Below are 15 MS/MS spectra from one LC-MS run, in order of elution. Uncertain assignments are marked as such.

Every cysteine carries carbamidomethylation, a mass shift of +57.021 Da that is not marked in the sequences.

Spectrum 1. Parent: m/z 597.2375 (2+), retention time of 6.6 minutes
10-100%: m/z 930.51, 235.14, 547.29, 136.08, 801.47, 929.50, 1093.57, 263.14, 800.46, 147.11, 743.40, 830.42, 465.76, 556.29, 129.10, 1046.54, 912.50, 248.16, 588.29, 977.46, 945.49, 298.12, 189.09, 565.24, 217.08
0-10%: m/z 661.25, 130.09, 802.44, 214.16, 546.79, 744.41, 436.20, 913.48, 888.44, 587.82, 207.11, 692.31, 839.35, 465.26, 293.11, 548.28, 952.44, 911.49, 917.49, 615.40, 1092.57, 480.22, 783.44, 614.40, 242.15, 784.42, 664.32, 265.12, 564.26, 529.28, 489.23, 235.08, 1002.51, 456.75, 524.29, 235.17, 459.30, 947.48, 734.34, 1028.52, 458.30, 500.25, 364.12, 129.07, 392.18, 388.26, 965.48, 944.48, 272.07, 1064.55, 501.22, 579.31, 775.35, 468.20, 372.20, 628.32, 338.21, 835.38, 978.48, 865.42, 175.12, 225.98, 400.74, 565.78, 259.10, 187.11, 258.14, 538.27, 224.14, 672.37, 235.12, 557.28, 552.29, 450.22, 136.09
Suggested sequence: (pyro)-QCSGNVETCR
Confidence in the match: 0.50
Other possibilities: something unlisted (prob. 0.50)
Assigned peaks:
175.12  y1
272.07  b2
436.20  y3
565.24  y4
664.32  y5
835.38  y7
Probably mixed in: VYEGERPLTK (2+), giving y1 147.11, y2 248.16, b2 263.14, b3 392.18, y4 458.30, y5 614.40, y7 800.46, y8 929.50, b8 944.48, y9 1092.57

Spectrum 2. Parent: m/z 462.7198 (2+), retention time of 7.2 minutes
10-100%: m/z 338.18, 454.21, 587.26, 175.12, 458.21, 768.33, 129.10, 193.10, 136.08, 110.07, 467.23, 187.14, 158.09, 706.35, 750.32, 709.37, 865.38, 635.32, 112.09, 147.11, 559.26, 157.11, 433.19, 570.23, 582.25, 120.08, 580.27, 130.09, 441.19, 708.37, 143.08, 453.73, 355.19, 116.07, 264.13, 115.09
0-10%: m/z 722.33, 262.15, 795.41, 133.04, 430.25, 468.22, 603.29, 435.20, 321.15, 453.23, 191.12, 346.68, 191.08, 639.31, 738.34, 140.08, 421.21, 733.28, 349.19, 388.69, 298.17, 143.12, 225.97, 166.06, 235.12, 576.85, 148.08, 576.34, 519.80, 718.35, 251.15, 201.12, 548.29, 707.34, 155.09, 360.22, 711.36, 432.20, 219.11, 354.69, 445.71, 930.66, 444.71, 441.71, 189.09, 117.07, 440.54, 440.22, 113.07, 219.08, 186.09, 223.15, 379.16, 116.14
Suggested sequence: unidentified

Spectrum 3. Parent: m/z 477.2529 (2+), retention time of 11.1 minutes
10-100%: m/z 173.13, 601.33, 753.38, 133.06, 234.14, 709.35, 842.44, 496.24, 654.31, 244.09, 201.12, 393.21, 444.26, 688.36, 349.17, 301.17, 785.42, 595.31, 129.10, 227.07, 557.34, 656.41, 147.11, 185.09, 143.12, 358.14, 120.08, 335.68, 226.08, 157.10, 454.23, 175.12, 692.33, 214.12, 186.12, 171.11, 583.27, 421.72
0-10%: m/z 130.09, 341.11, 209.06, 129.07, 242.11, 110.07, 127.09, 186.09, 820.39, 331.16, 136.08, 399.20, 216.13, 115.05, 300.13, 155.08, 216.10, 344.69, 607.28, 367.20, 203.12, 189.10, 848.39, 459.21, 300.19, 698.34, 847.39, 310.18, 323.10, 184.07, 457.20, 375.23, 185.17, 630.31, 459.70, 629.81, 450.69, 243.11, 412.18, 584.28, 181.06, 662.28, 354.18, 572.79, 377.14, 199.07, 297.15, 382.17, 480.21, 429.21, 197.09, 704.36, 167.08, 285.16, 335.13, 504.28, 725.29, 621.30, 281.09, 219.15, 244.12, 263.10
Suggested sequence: SLVAESGYK
Confidence in the match: 0.98
Bond coverage: 7 of 8; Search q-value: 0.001
Assigned peaks:
129.10  y1-H2O
130.09  y1-NH3
136.08  immonium Y
147.11  y1
173.13  a2
201.12  b2
300.19  b3
310.18  y2
367.20  y3
454.23  y4
583.27  y5
654.31  y6
753.38  y7

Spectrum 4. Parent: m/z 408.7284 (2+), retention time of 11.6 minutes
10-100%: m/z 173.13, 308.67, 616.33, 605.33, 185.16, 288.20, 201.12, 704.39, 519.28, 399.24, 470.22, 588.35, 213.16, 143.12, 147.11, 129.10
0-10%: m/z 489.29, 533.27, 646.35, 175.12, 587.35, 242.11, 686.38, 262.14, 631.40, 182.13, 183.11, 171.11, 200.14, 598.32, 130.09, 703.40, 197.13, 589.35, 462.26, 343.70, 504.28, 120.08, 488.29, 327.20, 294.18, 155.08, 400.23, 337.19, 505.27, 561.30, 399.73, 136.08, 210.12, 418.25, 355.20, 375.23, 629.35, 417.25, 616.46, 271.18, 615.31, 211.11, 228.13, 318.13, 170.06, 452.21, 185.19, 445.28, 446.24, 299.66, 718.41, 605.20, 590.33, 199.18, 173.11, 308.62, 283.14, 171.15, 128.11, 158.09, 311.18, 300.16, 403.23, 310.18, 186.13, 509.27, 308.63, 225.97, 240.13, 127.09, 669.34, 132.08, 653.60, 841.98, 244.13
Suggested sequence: no confident match

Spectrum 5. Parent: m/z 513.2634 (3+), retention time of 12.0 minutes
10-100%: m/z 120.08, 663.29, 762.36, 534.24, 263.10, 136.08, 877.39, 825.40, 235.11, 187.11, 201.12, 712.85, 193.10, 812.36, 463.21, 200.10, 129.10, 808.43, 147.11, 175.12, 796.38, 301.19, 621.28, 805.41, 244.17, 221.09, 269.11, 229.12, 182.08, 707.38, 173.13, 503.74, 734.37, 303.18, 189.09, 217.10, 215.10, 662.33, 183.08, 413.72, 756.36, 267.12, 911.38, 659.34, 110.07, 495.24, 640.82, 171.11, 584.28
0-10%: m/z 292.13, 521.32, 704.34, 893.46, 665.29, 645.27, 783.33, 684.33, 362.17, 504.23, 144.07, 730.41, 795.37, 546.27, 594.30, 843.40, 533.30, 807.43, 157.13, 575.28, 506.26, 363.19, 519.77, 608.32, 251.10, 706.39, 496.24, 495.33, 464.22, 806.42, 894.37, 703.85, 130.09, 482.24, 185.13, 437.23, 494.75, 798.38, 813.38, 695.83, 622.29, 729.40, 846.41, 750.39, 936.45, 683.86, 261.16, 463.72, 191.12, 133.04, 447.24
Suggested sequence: LGSLENQHLQDAGR
Confidence in the match: 0.90
Bond coverage: 9 of 13; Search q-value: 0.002
Assigned peaks:
110.07  immonium H
171.11  b2
175.12  y1
303.18  y3
519.77  y9^2
546.27  y5
575.28  y10-H2O^2
584.28  y10^2
640.82  y11^2
659.34  y6
684.33  y12^2
703.85  y13-H2O^2
704.34  y13-NH3^2
712.85  y13^2

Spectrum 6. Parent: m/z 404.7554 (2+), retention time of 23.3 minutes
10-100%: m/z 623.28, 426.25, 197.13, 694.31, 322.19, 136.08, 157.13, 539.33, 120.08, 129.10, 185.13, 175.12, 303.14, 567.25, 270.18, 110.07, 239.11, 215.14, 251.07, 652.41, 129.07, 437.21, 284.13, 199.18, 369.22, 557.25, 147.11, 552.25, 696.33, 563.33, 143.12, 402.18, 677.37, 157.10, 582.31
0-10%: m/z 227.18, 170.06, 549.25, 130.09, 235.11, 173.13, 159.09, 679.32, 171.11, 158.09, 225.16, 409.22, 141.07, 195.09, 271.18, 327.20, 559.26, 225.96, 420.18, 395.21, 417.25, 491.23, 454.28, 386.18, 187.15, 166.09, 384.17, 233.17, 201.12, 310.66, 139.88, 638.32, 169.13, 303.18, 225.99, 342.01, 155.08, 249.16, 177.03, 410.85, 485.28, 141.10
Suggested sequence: GVILGPPR
Confidence in the match: 0.70
Other possibilities: something unlisted (prob. 0.30)
Assigned peaks:
129.10  a2
157.10  b2
158.09  y1-NH3
175.12  y1
270.18  b3
369.22  y3
409.22  y4-NH3
426.25  y4
539.33  y5
652.41  y6

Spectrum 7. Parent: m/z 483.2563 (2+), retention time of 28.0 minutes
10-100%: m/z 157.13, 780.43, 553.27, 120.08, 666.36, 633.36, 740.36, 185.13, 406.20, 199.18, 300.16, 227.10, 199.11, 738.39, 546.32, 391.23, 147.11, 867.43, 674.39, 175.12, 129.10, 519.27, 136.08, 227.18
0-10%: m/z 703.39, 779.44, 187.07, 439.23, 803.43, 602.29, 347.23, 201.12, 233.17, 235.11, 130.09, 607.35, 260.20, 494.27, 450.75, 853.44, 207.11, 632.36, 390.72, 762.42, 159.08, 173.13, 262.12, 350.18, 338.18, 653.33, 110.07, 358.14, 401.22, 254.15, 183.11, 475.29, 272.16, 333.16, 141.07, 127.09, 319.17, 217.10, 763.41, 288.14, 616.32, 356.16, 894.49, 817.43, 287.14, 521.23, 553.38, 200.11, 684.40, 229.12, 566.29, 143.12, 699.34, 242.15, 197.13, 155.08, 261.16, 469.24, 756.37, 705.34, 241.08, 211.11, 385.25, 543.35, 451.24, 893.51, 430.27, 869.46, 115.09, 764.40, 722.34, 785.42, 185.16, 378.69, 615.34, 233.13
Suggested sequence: ADILFSSGR
Confidence in the match: 0.80
Other possibilities: something unlisted (prob. 0.20)
Assigned peaks:
120.08  immonium F
159.08  a2
175.12  y1
187.07  b2
272.16  a3
300.16  b3
319.17  y3
406.20  y4
553.27  y5
666.36  y6
762.42  y7-NH3
779.44  y7
Probably mixed in: ALFSAQSIK (2+), giving y1 147.11, b2 185.13, y2 260.20, y3 347.23, y4 475.29, y5 546.32, y6 633.36, y7 780.43, y8 893.51

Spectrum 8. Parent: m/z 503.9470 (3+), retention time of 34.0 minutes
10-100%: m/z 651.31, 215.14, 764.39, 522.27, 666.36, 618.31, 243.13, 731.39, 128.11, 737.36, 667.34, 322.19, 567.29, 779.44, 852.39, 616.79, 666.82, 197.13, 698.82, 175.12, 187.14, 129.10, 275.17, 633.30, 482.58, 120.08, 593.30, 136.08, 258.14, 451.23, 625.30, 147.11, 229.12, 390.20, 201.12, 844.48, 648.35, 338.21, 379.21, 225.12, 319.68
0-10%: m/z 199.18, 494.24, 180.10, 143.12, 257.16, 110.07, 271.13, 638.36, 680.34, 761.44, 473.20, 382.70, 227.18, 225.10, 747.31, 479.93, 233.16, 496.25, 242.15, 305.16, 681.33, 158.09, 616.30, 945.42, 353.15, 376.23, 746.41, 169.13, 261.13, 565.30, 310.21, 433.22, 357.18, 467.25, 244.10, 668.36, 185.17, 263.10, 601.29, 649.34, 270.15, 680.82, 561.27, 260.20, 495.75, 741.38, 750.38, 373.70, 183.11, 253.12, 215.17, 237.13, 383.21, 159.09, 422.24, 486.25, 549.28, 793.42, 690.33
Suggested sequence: TISHGAVLLDLDQK
Confidence in the match: 0.99
Bond coverage: 9 of 13; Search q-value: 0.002
Assigned peaks:
110.07  immonium H
129.10  y1-H2O
147.11  y1
187.14  a2
197.13  b2-H2O
215.14  b2
257.16  y2-H2O
258.14  y2-NH3
275.17  y2
353.15  internal SHGA
390.20  y3
496.25  b5
549.28  b6-H2O
567.29  b6
618.31  y5
638.36  a7
648.35  y12^2
666.36  b7
731.39  y6
761.44  b8-H2O
779.44  b8
844.48  y7
Probably mixed in: ELLEAEFR (2+), giving y1 175.12, b2 243.13, y2 322.19, y3 451.23, y4 522.27, y5 651.31, y6 764.39

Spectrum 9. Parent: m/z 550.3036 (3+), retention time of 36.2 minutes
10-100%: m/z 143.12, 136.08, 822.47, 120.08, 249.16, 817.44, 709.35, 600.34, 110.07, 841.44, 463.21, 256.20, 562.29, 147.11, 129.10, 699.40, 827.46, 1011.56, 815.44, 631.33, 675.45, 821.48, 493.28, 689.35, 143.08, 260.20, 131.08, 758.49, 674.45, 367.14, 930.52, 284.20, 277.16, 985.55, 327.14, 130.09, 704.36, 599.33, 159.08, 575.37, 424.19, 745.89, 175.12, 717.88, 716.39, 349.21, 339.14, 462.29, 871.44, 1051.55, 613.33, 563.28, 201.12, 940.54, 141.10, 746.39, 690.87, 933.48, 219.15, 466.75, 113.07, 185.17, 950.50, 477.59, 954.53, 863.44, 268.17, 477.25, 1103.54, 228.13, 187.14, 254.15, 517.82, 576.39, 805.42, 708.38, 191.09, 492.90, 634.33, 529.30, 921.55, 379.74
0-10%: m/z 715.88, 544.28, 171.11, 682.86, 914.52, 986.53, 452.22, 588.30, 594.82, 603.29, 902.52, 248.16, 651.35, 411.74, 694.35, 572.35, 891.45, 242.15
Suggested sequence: KVAETAVQLFVSNDK
Confidence in the match: 0.95
Bond coverage: 8 of 14; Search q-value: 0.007
Assigned peaks:
120.08  immonium F
129.10  y1-H2O
130.09  y1-NH3
141.10  b3-H2O^2
147.11  y1
463.21  y4
466.75  y8-H2O^2
529.30  b5
544.28  y5-H2O
562.29  y5
600.34  b6
699.40  b7
709.35  y6
805.42  y7-NH3
827.46  b8
933.48  y8-NH3
940.54  b9
950.50  y8
Probably mixed in: LYM(ox)VLITTK (2+), giving y2 248.16, b2 277.16, y3 349.21, b3 424.19, y4 462.29, y5 575.37, y6 674.45, y7 821.48

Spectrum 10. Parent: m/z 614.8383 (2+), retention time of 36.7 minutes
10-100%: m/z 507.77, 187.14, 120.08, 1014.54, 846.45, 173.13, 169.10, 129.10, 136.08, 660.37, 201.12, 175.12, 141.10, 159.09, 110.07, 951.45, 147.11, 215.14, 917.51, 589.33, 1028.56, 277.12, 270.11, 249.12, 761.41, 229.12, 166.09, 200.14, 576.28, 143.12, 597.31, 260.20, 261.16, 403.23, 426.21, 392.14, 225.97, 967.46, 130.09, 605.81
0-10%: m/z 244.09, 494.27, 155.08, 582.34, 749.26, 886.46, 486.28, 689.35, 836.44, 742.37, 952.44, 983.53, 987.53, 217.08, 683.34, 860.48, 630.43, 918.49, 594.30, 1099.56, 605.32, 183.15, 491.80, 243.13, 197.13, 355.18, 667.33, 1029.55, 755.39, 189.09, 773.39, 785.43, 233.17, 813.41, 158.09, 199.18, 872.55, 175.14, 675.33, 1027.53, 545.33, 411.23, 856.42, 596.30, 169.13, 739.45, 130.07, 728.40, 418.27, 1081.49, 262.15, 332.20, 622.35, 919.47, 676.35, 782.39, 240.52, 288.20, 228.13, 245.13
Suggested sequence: TIPAWASVAANK
Confidence in the match: 0.98
Bond coverage: 8 of 11; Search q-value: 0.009; Protein match: Heterochromatin protein 1-binding protein 3 (HP1BP3, A0A8D2ZJL6)
Assigned peaks:
129.10  y1-H2O
130.09  y1-NH3
147.11  y1
159.09  immonium W
187.14  a2
197.13  b2-H2O
215.14  b2
261.16  y2
332.20  y3
355.18  internal PAW
403.23  y4
426.21  internal PAWA
507.77  y10^2
589.33  y6
660.37  y7
846.45  y8
1014.54  y10

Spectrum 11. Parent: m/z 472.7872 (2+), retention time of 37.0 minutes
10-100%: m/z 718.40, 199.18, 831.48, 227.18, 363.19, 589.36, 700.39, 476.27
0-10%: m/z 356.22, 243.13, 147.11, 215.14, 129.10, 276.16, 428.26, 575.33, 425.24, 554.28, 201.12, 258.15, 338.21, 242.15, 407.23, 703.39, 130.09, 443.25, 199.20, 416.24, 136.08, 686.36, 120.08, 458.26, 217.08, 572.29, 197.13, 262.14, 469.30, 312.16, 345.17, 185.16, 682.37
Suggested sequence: LIEILSEK
Confidence in the match: 0.98
Bond coverage: 7 of 7; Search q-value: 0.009
Assigned peaks:
129.10  y1-H2O
130.09  y1-NH3
147.11  y1
199.18  a2
201.12  internal LS
215.14  internal IE-CO
217.08  internal SE
227.18  b2
243.13  internal IE
258.15  y2-H2O
276.16  y2
338.21  b3-H2O
345.17  y3-H2O
356.22  b3
363.19  y3
416.24  y7^2
443.25  internal EILS
458.26  y4-H2O
469.30  b4
476.27  y4
589.36  y5
700.39  y6-H2O
718.40  y6
831.48  y7

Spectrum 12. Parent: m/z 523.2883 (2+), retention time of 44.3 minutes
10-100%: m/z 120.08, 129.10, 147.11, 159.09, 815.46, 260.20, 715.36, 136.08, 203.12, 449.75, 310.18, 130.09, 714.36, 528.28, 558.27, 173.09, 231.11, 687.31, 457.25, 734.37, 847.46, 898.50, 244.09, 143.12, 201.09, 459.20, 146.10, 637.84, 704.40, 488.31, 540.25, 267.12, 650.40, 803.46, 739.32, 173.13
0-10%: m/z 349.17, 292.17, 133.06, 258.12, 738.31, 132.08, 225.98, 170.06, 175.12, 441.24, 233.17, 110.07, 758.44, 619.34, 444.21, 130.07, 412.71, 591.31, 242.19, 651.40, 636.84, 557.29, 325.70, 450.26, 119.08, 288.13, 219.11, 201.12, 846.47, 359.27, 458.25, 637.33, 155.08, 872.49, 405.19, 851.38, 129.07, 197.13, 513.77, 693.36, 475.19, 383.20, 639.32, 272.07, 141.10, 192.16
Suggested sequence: ELDTVEVLK
Confidence in the match: 0.55
Other possibilities: something unlisted (prob. 0.45)
Assigned peaks:
129.10  y1-H2O
130.09  y1-NH3
147.11  y1
242.19  y2-H2O
260.20  y2
359.27  y3
450.26  y8-NH3^2
488.31  y4
558.27  b5
687.31  b6
803.46  y7

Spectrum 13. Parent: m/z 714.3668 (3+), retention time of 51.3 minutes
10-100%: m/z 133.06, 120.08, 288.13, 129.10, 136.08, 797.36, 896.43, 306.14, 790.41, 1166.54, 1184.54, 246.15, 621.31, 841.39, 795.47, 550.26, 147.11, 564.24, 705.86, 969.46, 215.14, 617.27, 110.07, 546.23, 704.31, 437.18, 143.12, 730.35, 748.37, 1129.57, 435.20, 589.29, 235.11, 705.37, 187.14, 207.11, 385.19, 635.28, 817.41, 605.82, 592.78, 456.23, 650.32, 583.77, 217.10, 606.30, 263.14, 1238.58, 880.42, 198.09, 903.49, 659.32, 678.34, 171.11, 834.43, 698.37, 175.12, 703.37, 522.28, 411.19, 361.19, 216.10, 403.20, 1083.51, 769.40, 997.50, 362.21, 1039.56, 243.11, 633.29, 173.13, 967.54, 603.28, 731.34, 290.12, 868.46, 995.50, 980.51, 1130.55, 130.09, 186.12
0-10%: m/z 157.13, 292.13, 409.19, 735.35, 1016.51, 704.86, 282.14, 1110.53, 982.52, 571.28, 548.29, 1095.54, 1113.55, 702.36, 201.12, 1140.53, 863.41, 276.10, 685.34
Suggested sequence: RYYGGAEVVDQIELLCQK
Confidence in the match: 0.85
Other possibilities: something unlisted (prob. 0.15)
Bond coverage: 9 of 17; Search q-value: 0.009
Assigned peaks:
129.10  y1-H2O
130.09  y1-NH3
136.08  immonium Y
147.11  y1
435.20  y3
548.29  y4
790.41  y6
797.36  b7
896.43  b8
903.49  y7
995.50  b9
1110.53  b10
1129.57  y9-NH3
1238.58  b11

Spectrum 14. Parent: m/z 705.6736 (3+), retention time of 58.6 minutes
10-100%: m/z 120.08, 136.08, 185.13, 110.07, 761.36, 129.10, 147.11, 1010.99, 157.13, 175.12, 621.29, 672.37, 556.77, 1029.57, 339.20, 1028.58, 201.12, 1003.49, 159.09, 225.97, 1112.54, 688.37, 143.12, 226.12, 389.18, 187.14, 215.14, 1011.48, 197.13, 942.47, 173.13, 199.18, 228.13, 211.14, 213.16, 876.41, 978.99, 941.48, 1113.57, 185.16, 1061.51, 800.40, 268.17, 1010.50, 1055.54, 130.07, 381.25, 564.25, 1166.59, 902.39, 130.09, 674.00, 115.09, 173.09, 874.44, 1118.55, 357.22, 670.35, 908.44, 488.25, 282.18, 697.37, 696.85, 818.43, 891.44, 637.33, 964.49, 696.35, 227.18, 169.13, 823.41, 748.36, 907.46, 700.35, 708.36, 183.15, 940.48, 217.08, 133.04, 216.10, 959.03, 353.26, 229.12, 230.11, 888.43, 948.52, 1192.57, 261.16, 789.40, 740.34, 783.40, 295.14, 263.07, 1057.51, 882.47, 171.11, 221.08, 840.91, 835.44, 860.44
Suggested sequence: (ac)-AYHSFLLEPISCHAWNK
Confidence in the match: 0.40
Other possibilities: something unlisted (prob. 0.60)
Assigned peaks:
110.07  immonium H
120.08  immonium F
129.10  y1-H2O
130.09  y1-NH3
133.04  immonium C(cam)
136.08  immonium Y
147.11  y1
159.09  immonium W
261.16  y2
556.77  y9^2
621.29  y10^2
761.36  b6
874.44  b7
902.39  y7
1003.49  b8
1112.54  y9

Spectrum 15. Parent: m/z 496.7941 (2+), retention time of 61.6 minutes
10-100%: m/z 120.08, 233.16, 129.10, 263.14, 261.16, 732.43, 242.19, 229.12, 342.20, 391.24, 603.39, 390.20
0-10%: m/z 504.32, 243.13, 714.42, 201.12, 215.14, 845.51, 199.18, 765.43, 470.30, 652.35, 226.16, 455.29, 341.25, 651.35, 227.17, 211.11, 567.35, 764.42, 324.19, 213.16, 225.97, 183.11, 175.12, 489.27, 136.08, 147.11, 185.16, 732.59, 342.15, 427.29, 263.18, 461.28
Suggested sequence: no peptide assigned

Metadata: The origin of the sample is Scophthalmus maximus. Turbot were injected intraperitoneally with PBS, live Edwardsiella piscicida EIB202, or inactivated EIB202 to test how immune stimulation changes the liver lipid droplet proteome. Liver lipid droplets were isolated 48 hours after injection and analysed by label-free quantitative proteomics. Conditions of this sample: material: liver lipid droplets; time: 48 hours post-injection; treatment: PBS injection (control). Enzyme: trypsin. Instrument: Q Exactive HF (fragmentation by HCD).